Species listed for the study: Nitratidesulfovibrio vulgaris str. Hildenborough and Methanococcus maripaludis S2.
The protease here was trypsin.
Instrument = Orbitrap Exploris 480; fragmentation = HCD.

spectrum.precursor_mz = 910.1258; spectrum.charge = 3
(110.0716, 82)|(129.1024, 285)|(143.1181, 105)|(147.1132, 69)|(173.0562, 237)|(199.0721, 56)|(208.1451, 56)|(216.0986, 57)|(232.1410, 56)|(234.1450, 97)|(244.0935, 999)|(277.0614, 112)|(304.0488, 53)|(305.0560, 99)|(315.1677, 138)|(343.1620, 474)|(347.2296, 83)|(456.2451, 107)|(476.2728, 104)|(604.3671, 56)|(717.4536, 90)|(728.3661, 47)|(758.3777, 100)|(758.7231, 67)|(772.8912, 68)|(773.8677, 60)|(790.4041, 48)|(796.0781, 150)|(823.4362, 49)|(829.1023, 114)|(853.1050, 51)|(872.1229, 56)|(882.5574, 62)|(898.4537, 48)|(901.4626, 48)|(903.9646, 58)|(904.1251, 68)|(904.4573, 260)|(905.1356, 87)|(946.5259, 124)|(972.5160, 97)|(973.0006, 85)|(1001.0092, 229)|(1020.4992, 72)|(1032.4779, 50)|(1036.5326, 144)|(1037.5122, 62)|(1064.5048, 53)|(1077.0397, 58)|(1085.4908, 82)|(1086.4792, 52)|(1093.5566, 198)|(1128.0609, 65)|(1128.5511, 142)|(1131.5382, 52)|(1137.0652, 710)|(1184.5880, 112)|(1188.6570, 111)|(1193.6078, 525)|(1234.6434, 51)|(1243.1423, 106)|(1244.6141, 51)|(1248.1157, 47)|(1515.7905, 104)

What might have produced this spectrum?
* DGAVLSNAGHFDNEINKNDLKELSK (prob. 99%)

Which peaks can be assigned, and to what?
147.11 [y1], 234.15 [y2], 347.23 [y3], 476.27 [y4], 604.37 [y5], 717.45 [y6], 946.53 [y8], 1188.66 [y10], 903.96 [y15++], 1001.01 [y17++], 1036.53 [y18++], 1093.56 [y19++], 1137.07 [y20++], 1193.61 [y21++], 1243.14 [y22++], 829.10 [y22+++], 173.06 [b2], 244.09 [b3], 343.16 [b4], 456.25 [b5], 728.37 [b8], 1248.12 [b23++], 129.10 [y1-H2O], 1128.06 [y20-H2O++], 1128.55 [y20-NH3++], 216.10 [a3], 315.17 [a4], 904.13 [precursor-H2O+++], 904.46 [precursor-NH3+++], 110.07 [immonium H]